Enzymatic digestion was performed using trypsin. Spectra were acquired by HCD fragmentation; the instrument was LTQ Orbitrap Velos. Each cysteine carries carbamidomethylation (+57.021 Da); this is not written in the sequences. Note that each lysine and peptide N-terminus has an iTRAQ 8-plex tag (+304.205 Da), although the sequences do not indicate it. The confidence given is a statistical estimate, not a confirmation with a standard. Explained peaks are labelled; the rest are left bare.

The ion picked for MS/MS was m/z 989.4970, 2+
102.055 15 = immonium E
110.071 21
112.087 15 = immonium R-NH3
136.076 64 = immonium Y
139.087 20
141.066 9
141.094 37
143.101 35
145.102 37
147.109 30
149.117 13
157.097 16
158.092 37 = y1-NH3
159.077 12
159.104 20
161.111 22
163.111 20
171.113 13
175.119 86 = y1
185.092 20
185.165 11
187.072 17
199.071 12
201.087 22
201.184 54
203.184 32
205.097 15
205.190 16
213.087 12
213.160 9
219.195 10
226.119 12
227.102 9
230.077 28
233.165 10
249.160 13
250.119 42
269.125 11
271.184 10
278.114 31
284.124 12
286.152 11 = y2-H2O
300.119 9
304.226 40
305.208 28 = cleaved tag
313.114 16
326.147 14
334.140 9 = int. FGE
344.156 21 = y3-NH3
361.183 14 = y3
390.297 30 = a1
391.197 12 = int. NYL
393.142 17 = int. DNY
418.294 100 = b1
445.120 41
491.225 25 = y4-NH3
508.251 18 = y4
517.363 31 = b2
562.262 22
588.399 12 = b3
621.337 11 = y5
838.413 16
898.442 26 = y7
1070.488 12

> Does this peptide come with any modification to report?
Yes. Modification list: oxidation on M6.

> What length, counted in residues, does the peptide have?
The peptide has 14 residues.

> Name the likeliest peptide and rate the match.
IVAETM(ox)DNYLFGER
Assignment confidence: very high
Could also be: none found

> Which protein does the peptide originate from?
MKI67 FHA domain-interacting nucleolar phosphoprotein (Nifk, Q5RJM0, Rattus norvegicus), residues 100 to 113.

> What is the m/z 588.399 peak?
Peak at m/z 588.399, assigned b3: the first 3 residues (IVA), charge 1+.